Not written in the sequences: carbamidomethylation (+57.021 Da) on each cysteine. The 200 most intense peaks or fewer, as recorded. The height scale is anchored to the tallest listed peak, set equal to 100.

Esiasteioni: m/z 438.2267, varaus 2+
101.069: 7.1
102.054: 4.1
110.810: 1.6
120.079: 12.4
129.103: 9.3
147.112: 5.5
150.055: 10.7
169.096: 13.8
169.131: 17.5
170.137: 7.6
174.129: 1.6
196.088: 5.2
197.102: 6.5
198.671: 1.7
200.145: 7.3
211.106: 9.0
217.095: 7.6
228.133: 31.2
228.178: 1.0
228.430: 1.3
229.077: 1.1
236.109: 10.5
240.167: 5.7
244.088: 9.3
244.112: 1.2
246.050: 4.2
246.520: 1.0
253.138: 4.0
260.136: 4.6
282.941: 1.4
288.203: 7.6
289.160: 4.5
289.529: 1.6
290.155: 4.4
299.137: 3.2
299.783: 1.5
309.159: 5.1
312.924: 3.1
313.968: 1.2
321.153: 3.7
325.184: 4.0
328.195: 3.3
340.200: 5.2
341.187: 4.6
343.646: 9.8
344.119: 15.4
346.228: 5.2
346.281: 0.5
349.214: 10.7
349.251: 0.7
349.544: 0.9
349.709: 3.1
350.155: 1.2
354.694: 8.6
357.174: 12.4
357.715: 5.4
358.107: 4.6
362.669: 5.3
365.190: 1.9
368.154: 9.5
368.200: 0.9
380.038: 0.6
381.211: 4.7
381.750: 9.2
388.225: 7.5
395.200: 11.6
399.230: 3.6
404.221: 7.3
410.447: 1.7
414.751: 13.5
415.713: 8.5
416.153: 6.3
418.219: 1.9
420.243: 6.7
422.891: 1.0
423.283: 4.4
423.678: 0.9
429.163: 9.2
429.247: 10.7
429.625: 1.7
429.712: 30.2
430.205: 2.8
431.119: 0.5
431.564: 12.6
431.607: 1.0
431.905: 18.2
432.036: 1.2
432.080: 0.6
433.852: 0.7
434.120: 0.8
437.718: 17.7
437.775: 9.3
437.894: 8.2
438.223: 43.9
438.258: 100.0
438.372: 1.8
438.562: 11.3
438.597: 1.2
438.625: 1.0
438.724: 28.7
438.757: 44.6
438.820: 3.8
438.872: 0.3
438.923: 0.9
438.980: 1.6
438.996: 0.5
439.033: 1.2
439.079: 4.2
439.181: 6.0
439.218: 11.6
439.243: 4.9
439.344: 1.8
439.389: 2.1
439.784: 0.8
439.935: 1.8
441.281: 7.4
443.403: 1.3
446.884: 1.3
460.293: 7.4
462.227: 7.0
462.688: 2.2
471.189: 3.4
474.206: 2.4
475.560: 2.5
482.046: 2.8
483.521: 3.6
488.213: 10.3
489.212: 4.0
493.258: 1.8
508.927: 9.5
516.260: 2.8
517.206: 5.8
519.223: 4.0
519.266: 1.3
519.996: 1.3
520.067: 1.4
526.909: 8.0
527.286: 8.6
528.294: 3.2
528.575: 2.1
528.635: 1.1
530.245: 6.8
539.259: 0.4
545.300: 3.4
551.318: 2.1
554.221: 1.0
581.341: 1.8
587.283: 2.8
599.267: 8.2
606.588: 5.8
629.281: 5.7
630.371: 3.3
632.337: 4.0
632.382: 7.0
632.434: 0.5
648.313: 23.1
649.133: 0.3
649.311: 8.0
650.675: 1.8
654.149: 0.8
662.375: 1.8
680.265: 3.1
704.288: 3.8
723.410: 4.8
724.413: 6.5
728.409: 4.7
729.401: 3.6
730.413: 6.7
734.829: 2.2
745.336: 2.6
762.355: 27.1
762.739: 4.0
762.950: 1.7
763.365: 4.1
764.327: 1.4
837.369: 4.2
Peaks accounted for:
102.05,imm(E)
211.11,b_2-NH3
228.13,b_2
260.14,y_4^2
289.16,y_2
357.17,b_3
388.23,y_3
429.71,precursor-NH3^2
438.22,precursor^2
471.19,b_4-NH3
488.21,b_4
489.21,b_4+i
519.27,y_4
587.28,b_5
648.31,y_5
649.31,y_5+i
745.34,y_6-NH3
762.36,y_6
763.37,y_6+i
Proposed peptide: INEMVNR [90%]
Chemical formula: C35H62N12O12S
Theoretical neutral mass: 874.4331 Da
Intensity explained: 21%
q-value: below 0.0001
Source protein: N-acetyl-D-glucosamine kinase (NAGK, Q9UJ70)
Residues whose order the peaks leave open: N6-R7

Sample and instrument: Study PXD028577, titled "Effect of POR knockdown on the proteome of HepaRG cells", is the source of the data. Origin (species): Homo sapiens. Sample details: strain: HepaRG; material: differentiated HepaRG cells. enzyme=trypsin. The peptides were measured on 6550 iFunnel Q-TOF LC/MS.